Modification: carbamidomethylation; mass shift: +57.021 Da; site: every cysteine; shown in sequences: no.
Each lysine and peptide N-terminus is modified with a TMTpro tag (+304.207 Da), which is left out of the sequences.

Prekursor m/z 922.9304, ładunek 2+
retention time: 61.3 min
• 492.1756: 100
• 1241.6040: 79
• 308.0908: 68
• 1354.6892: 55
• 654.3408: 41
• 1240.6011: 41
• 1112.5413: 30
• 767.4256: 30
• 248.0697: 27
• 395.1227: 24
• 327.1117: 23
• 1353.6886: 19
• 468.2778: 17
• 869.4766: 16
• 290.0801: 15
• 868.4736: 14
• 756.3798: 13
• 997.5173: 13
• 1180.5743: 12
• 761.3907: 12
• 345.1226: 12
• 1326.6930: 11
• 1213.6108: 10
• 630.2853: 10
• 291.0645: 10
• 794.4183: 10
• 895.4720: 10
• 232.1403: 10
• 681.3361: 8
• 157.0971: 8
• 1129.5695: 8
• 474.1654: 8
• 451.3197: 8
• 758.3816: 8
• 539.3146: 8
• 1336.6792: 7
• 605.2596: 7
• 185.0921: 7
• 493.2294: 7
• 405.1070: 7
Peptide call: YADLTEDQLPSCE
Certainty: high, 99%
Modified residues: only the fixed ones | Explained intensity: 64% | Backbone bonds with an ion: 11 of 12 | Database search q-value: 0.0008 | From protein: Phosphoglycerate mutase 1 (Pgam1, Q9DBJ1) | Residues: 142-154 | Cleavage: one end was not made by the enzyme | Order taken from the database: C12-E13
Ions assigned:
157.0971,int(PS-CO)
185.0921,int(PS)
248.0697,int(SC)
290.0801,y_2-H2O
308.0908,y_2
327.1117,int(PSC-H2O)
345.1226,int(PSC)
395.1227,y_3
468.2778,b_1
474.1654,y_4-H2O
492.1756,y_4
539.3146,b_2
605.2596,y_5
654.3408,b_3
767.4256,b_4
868.4736,b_5
869.4766,b_5 M+1
997.5173,b_6
1112.5413,b_7
1240.6011,b_8
1353.6886,b_9

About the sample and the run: Organism of origin: Mus musculus. The sample: extract: streptavidin-enriched biotinylated proteins; fraction: fraction 1. Digestion of the proteins employed trypsin. Fragmentation = HCD.